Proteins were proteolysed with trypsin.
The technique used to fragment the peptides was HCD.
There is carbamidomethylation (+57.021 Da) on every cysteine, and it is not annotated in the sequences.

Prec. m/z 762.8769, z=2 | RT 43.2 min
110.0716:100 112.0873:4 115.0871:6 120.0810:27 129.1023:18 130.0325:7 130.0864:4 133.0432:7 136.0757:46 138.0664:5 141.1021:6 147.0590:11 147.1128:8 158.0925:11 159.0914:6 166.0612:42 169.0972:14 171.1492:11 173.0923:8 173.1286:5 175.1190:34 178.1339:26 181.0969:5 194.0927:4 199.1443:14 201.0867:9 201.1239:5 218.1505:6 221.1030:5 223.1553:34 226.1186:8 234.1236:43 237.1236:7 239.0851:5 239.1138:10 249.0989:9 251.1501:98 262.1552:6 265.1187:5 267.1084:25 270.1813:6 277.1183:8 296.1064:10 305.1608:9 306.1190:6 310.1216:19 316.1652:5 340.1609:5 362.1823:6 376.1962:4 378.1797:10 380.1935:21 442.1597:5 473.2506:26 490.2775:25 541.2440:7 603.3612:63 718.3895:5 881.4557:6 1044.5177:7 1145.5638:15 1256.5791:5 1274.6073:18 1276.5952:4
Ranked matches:
1. LHETYYDIPAFR: very high, 99%
PTMs: none
Monoisotopic mass: 1523.7409 Da
Mass error: -1.1 ppm
Intensity explained: 65%
Bonds covered: 8 of 11
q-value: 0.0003
Annotated peaks:
110.0716  immonium H
112.0873  immonium R-NH3
120.0810  immonium F
136.0757  immonium Y
141.1021  internal-PA-CO
158.0925  y1-NH3
169.0972  internal-PA
175.1190  y1
223.1553  a2
237.1236  internal-TY-CO
239.1138  internal-HE-CO
249.0989  internal-HE-H2O
251.1501  b2
265.1187  internal-TY
267.1084  internal-HE
305.1608  y2-NH3
316.1652  internal-PAF
362.1823  b3-H2O
376.1962  y3-NH3
380.1935  b3
442.1597  internal-YYD
473.2506  y4-NH3
490.2775  y4
603.3612  y5
718.3895  y6
881.4557  y7
1044.5177  y8
1145.5638  y9
1274.6073  y10